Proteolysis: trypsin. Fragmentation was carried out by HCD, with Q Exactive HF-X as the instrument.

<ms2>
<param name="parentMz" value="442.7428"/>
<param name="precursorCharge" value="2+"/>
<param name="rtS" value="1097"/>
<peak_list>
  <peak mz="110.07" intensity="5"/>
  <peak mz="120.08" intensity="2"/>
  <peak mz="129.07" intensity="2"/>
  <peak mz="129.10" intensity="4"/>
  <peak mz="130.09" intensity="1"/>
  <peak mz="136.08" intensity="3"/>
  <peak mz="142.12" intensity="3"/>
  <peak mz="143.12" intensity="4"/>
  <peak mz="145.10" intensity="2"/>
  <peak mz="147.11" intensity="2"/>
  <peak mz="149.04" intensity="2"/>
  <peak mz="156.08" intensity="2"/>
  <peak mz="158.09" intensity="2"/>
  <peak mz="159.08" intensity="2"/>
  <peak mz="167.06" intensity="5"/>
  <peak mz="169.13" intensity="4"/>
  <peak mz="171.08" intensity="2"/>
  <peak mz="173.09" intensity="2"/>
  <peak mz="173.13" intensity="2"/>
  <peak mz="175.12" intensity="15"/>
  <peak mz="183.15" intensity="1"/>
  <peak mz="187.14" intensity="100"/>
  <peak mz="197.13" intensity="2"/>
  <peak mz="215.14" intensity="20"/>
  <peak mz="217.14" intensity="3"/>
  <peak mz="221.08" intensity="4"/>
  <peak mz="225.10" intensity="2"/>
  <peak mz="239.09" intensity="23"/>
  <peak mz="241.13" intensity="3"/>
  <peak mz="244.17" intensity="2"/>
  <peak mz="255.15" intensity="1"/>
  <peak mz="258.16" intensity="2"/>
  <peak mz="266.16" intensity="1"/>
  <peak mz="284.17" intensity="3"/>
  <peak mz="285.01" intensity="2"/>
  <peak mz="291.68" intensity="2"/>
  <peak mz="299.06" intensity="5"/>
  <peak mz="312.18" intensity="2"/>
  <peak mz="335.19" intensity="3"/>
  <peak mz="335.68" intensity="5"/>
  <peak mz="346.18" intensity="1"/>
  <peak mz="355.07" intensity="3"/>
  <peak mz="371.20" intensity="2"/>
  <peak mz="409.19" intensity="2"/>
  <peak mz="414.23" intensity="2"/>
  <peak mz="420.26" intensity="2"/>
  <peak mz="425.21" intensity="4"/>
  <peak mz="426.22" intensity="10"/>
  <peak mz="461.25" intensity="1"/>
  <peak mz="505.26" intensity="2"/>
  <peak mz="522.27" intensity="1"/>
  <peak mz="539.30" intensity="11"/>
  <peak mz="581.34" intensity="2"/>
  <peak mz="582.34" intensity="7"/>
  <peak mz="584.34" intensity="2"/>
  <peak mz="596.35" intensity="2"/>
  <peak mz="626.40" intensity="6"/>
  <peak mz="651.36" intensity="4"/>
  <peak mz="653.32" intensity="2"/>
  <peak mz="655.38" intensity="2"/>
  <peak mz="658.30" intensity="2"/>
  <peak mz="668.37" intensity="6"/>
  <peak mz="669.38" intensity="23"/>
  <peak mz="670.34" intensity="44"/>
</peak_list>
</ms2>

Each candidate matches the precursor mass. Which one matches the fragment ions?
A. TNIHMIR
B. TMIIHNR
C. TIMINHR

Option C.

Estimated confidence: 0.99
Marked peaks:
m/z 110.07: imm. H
m/z 158.09: y1-NH3
m/z 175.12: y1
m/z 187.14: a2
m/z 197.13: b2-H2O
m/z 215.14: b2
m/z 312.18: y2
m/z 335.68: y5^2
m/z 346.18: b3
m/z 409.19: y3-NH3
m/z 426.22: y3
m/z 522.27: y4-NH3
m/z 539.30: y4
m/z 653.32: y5-NH3
m/z 670.34: y5